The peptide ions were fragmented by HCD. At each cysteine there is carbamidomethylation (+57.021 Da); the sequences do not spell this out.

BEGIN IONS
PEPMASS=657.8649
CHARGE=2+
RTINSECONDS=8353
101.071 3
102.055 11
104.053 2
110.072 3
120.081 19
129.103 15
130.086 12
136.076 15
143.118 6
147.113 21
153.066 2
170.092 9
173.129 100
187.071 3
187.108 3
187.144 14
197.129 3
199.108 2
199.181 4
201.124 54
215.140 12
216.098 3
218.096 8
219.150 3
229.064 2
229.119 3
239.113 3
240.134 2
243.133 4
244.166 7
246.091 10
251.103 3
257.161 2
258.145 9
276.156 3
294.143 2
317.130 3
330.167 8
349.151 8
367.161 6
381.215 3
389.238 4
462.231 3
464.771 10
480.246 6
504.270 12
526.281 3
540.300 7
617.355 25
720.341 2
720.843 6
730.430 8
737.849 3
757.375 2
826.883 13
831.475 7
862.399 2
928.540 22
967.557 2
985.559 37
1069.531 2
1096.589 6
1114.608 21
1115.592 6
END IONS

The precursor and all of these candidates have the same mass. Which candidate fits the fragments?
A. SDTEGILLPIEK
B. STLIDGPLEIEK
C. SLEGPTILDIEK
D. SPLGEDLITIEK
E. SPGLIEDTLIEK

C, SLEGPTILDIEK. b and y ions with a match: 3 for A, 3 for B, 13 for C, 4 for D and 3 for E.

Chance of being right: 99%
Annotated peaks:
* 102.06 = immonium E
* 129.10 = y1-H2O
* 130.09 = y1-NH3
* 147.11 = y1
* 173.13 = a2
* 187.07 = int EG
* 187.14 = int TI-CO
* 197.13 = int TI-H2O
* 199.11 = int PT
* 201.12 = b2
* 215.14 = int TI
* 229.12 = int LD
* 243.13 = int LE
* 258.15 = y2-H2O
* 276.16 = y2
* 330.17 = b3
* 389.24 = y3
* 464.77 = y8++
* 504.27 = y4
* 540.30 = int PTILD
* 617.36 = y5
* 730.43 = y6
* 831.48 = y7
* 928.54 = y8
* 967.56 = y9-H2O
* 985.56 = y9
* 1096.59 = y10-H2O
* 1114.61 = y10